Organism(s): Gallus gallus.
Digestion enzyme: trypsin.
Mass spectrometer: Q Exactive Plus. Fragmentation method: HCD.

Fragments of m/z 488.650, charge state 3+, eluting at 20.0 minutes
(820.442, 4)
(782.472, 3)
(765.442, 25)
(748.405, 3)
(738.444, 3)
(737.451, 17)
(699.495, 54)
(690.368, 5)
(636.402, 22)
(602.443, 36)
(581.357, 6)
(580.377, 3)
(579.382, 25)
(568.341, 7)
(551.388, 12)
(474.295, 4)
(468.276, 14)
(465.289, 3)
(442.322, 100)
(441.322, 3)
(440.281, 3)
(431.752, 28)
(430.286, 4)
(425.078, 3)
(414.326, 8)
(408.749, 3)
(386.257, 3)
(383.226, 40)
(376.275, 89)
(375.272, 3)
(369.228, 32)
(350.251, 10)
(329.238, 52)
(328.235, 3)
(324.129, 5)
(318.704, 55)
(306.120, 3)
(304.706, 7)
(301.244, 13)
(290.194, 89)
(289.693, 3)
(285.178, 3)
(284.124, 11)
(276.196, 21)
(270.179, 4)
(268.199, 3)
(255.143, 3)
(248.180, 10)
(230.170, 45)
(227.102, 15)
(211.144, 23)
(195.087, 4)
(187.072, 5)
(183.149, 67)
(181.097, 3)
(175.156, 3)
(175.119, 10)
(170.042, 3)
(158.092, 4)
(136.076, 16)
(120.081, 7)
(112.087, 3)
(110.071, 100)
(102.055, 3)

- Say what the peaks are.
  y1 376.275, y3 602.443, y4 699.495, y4^2 350.251, b1 329.238, b2 442.322, b3 579.382, b3^2 290.194, b4 636.402, b4^2 318.704, b5 765.442, b5^2 383.226, b6^2 431.752, a1 301.244, a2 414.326, a3 551.388, a5 737.451, int. PI-CO 183.149, int. GE 187.072, int. HG 195.087, int. PI 211.144, int. EP 227.102, int. GEP 284.124, int. HGE-H2O 306.120, int. HGE 324.129, Imm-E 102.055, Imm-H 110.071, tag ion 230.170

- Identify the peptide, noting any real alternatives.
  [TMT6plex]-VIHGEPIIK[TMT6plex] (almost certain, 99%)

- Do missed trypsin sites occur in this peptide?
  Count: 0.

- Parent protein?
  Periostin (POSTN, A0A3Q2U321), residues 715 to 723; the same sequence is also encoded elsewhere (other genes: 1).

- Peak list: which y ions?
  y1, y3 and y4.